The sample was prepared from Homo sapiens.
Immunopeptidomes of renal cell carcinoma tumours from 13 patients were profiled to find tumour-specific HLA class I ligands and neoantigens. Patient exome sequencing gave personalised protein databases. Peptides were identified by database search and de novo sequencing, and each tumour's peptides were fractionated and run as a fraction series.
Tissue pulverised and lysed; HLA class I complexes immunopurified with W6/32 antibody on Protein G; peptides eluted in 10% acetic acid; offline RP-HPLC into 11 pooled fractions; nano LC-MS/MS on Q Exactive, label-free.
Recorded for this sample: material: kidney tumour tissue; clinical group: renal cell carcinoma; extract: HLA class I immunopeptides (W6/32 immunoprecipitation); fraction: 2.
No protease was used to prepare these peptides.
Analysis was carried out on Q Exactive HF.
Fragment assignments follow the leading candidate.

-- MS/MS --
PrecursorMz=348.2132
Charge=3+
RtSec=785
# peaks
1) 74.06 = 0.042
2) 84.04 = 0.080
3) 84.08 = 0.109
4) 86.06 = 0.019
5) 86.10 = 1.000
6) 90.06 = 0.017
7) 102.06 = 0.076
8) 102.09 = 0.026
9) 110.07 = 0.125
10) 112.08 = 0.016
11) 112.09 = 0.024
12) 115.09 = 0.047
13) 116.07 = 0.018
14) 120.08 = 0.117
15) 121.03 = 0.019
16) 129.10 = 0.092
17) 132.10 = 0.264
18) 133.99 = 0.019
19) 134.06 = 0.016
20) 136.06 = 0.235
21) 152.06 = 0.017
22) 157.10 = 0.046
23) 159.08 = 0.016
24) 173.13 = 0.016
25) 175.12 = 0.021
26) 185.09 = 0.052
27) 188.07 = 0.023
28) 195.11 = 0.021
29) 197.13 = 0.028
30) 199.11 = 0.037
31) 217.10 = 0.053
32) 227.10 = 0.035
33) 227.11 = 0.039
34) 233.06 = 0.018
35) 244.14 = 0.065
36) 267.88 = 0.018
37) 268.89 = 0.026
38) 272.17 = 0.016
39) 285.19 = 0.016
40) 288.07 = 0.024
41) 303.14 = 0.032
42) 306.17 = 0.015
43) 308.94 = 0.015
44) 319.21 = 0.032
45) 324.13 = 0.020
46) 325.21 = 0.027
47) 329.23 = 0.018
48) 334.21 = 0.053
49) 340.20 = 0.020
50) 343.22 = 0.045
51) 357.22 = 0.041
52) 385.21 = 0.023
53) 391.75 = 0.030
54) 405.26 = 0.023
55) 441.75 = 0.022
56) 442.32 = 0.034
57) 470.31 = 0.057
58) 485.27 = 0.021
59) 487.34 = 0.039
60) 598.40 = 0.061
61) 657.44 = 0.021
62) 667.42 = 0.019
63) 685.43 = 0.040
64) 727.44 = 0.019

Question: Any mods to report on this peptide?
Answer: No.

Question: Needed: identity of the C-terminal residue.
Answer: L/I, leucine or isoleucine.

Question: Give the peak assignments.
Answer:
  132.10 y1+ +I
  244.14 b2+ +SR
  357.22 b3+ +I
  470.31 b4+ +L
  598.40 b5+ +K
  685.43 b6+ +S
  343.22 b6++
  391.75 b7++ +P
  227.11 b2-NH3+
  340.20 b3-NH3+
  667.42 b6-H2O+
  334.21 b6-H2O++
  329.23 a3+
  657.44 a6+
  157.10 internal-SP-CO
  185.09 internal-SP
  199.11 internal-PE-CO
  227.10 internal-PE
  84.04 immonium E-H2O
  84.08 immonium K-NH3
  86.10 immonium L/I
  102.06 immonium E
  112.09 immonium R-NH3

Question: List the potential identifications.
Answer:
  SRILKSPEI: very strong

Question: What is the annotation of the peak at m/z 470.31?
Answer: m/z 470.31 is labelled b4+, which refers to the first 4 residues (SRIL), charge 1+.